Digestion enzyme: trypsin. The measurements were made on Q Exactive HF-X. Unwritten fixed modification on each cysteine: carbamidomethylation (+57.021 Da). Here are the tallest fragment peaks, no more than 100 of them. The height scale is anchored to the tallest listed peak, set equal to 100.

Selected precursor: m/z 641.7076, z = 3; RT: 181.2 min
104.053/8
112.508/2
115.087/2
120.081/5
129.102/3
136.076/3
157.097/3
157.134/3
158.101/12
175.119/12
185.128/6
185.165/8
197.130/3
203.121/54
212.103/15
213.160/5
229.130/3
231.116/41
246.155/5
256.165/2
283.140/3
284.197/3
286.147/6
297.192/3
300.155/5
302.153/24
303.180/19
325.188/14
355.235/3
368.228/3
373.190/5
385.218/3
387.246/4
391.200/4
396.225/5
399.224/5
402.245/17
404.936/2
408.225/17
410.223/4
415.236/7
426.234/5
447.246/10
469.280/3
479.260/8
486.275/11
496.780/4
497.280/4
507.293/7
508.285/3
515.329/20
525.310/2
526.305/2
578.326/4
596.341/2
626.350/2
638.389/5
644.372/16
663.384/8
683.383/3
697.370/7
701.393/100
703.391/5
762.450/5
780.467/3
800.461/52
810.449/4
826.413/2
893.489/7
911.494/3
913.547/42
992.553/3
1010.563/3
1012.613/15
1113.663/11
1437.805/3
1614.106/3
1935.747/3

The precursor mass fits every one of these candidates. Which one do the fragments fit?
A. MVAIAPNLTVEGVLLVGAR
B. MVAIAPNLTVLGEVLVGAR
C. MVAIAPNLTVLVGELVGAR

Pick C, MVAIAPNLTVLVGELVGAR.

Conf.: near certain, 99%
Matched peaks: 104.05 (imm M), 129.10 (VG-CO internal), 157.10 (VG internal), 157.13 (AI-CO internal), 175.12 (y1), 185.13 (AI internal), 185.17 (VL-CO internal), 203.12 (a2), 212.10 (PN internal), 213.16 (VL internal), 229.13 (y2-NH3), 231.12 (b2), 246.16 (y2), 256.17 (AIA internal), 283.14 (APN internal), 284.20 (VAI internal), 286.15 (y3-NH3), 300.16 (GEL internal), 302.15 (b3), 303.18 (y3), 325.19 (PNL internal), 355.24 (VAIA internal), 385.22 (y4-NH3), 396.23 (IAPN internal), 399.22 (LVGE internal), 402.25 (y4), 415.24 (b4), 426.23 (PNLT internal), 486.28 (b5), 515.33 (y5), 638.39 (PNLTVL internal), 644.37 (y6), 683.38 (y7-H2O), 697.37 (b7), 701.39 (y7), 800.46 (y8), 810.45 (b8), 893.49 (b9-H2O), 911.49 (b9), 913.55 (y9), 992.55 (b10-H2O), 1010.56 (b10), 1012.61 (y10), 1113.66 (y11)